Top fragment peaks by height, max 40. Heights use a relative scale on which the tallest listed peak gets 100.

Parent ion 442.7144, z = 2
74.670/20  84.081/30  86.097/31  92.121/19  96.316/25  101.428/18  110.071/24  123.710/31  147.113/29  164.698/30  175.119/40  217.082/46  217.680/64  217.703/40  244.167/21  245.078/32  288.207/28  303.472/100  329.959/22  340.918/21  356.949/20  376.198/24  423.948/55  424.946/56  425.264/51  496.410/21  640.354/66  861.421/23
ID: DESQHLR (prob. 0.95)
Modified residues: none | Theoretical neutral mass: 883.4148 Da | Mass error: -0.6 ppm | Share of listed intensity explained: 35% | Bond coverage: 4 of 6 | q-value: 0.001
Peak labels:
y5 640.354
y3 425.264
a2 217.082
y1 175.119
b2 245.078
Imm-L/I 86.097
y2 288.207
Imm-H 110.071
y6-H2O²⁺ 376.198

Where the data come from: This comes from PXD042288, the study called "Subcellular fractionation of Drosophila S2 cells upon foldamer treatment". This sample is of Drosophila melanogaster origin. For digestion, trypsin was used. Note that the data were acquired on Q Exactive HF with HCD fragmentation.